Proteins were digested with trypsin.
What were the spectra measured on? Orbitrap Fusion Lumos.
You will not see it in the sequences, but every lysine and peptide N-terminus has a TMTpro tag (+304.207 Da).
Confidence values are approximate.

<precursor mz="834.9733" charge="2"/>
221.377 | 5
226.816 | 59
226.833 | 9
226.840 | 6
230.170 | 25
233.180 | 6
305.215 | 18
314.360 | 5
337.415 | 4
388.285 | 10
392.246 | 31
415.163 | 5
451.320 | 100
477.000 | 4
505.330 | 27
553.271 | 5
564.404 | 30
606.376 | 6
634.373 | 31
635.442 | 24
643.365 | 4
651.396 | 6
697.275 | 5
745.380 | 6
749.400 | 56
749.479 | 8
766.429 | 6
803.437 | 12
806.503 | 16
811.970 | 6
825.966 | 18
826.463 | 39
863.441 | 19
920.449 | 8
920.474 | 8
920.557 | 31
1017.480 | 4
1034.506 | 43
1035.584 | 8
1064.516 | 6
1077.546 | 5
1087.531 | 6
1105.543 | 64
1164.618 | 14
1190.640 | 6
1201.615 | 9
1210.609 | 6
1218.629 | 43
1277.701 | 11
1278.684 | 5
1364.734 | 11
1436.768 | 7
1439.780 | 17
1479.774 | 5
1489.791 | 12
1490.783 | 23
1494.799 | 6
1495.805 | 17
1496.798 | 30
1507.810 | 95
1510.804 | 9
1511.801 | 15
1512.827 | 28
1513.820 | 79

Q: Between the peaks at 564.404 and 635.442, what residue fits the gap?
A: The residue mass of alanine (A) is 71.037, which matches the gap of 71.038.

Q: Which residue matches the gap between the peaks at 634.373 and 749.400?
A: The two peaks differ by 115.027; this matches aspartate (D), residue mass 115.027.

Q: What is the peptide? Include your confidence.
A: SLEDNGNAIK
Confidence: confident

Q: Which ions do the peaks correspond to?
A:
y1: 451.320
b8: 1105.543
b4: 749.400
b7: 1034.506
b9: 1218.629
precursor-NH3++: 826.463
b1: 392.246
y6: 920.557
b3: 634.373
y2: 564.404
b2: 505.330
y3: 635.442
b5: 863.441
precursor-H2O++: 825.966
tag ion: 305.215
y5: 806.503
y8: 1164.618
y9: 1277.701
y7: 1035.584
y4: 749.479
b8-H2O: 1087.531
a9: 1190.640
a3: 606.376
a8: 1077.546
b7-NH3: 1017.480

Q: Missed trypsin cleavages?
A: None present.

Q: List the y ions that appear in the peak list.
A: y1, y2, y3, y4, y5, y6, y7, y8 and y9.

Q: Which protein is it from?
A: Uncharacterized protein (Bd0401, Q6MQQ9), residues 140 to 149.

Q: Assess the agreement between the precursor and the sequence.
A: Theory gives m/z 834.9742; the error is then -1.1 ppm.